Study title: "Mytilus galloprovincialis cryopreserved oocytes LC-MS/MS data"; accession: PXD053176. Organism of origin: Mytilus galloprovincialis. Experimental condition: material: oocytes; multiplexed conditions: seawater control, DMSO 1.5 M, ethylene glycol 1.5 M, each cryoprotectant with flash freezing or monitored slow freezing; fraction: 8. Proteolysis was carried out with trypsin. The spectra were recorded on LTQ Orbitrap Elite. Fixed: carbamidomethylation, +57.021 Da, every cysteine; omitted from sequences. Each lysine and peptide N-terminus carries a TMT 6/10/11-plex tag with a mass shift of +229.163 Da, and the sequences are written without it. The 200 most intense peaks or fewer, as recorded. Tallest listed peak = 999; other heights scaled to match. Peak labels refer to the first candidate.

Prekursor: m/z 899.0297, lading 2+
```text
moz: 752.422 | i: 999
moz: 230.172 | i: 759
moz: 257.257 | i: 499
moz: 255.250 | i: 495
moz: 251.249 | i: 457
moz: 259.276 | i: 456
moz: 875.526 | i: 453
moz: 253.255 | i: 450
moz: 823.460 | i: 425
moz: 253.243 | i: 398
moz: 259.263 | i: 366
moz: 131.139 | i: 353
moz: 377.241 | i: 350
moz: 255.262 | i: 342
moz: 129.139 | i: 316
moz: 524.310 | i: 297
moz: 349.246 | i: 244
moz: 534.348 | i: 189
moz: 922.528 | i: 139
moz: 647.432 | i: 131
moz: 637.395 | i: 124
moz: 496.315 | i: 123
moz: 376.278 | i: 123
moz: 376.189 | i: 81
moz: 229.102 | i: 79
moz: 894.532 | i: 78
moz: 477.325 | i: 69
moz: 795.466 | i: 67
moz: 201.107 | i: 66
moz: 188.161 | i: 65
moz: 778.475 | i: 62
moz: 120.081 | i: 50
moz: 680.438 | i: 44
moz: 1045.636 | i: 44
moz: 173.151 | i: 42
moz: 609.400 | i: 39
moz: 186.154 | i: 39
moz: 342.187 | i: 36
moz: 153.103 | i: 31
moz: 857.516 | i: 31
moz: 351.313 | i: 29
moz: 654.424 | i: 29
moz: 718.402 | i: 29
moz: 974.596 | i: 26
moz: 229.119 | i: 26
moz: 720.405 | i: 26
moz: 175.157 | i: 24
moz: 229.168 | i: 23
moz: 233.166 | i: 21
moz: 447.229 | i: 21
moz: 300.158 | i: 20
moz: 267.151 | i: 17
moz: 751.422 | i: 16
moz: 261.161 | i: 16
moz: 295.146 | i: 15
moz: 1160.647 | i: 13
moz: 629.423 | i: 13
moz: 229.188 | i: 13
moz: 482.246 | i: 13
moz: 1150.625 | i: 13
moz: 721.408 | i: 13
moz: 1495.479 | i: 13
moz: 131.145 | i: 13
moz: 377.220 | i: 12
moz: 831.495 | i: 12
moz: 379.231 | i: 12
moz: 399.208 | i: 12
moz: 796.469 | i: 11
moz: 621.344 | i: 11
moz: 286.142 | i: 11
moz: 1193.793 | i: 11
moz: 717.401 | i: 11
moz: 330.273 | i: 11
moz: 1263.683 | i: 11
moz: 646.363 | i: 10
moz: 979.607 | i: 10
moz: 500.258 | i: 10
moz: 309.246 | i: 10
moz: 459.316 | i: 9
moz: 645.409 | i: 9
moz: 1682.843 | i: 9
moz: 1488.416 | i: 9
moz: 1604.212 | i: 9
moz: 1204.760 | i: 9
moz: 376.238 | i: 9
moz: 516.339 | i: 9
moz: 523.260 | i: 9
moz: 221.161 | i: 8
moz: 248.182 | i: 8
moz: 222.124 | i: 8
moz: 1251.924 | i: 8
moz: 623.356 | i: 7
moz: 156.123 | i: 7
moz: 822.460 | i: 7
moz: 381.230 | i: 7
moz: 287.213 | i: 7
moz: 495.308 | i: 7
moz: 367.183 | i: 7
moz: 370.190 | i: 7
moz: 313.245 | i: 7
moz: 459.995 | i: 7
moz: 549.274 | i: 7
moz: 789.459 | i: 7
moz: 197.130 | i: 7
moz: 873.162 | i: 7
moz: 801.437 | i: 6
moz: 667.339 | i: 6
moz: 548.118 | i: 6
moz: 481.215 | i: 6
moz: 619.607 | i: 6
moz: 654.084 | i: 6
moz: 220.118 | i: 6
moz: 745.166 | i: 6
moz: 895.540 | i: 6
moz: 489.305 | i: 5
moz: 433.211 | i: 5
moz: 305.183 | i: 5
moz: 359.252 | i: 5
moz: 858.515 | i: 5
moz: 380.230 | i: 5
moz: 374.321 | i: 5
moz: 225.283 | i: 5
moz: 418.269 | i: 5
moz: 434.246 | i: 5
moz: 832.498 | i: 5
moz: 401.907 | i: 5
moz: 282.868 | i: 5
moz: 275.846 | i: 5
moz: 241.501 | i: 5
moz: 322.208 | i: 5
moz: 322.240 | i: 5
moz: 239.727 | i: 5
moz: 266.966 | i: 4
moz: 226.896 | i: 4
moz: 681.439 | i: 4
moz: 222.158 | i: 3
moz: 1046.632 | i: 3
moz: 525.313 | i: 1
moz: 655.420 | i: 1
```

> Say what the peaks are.
120.081 [F immonium], 129.139 [reporter ion], 131.139 [reporter ion], 131.145 [reporter ion], 197.130 [VP internal], 201.107 [PM-28 internal], 229.102 [PM internal], 229.119 [LD internal], 230.172 [cleaved tag], 233.166 [FL-28 internal], 261.161 [FL internal], 286.142 [DAV internal], 300.158 [LDA internal], 342.187 [PML internal], 349.246 [a1], 359.252 [y1-17], 376.189 [FLD internal], 376.278 [y1], 377.241 [b1], 399.208 [AVPM internal], 447.229 [FLDA internal], 459.316 [y2-18], 477.325 [y2], 496.315 [a2], 500.258 [PMLGT internal], 516.339 [y3-18], 524.310 [b2], 525.313 [b2 isotope], 534.348 [y3], 609.400 [a3], 629.423 [y4-18], 637.395 [b3], 647.432 [y4], 752.422 [b4], 778.475 [y5], 795.466 [a5], 796.469 [a5 isotope], 823.460 [b5], 857.516 [y6-18], 858.515 [y6-18 isotope], 875.526 [y6], 894.532 [a6], 895.540 [a6 isotope], 922.528 [b6], 974.596 [y7], 1045.636 [y8], 1046.632 [y8 isotope], 1150.625 [b8]

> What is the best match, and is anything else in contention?
FFLDAVPMLGTK
Match probability: 99%

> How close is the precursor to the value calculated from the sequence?
We calculate m/z 899.0229, so the error is +7.6 ppm.